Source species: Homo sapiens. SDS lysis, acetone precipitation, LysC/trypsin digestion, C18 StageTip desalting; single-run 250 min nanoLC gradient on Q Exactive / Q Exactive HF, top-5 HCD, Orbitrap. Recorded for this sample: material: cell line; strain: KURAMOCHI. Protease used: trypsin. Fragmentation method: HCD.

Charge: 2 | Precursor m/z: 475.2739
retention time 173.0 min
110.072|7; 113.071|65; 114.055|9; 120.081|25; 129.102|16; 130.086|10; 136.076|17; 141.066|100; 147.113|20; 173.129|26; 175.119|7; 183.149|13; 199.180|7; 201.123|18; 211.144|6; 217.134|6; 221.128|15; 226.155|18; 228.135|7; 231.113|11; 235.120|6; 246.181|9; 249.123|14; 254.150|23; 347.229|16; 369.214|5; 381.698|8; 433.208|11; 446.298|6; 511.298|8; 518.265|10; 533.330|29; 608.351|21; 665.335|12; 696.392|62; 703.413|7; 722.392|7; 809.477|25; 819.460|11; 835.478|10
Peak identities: 147.113 -> y1; 246.181 -> y2; 347.229 -> y3; 446.298 -> y4; 533.330 -> y5; 696.392 -> y6; 809.477 -> y7; 141.066 -> b1; 254.150 -> b2; 129.102 -> y1-H2O; 130.086 -> y1-NH3; 113.071 -> a1; 226.155 -> a2; 173.129 -> internal VT-CO; 201.123 -> internal VT; 136.076 -> immonium Y
Peptide matches:
1. [Carbamyl]-PLYSVTVK - 99%
PTMs: carbamylation on the N-terminus | Molecular formula: C44H72N10O13 | Source protein: Ubiquitin carboxyl-terminal hydrolase 14 (USP14, P54578) | Residues: 2-9 | Organism: Homo sapiens | Residues whose order the peaks leave open: none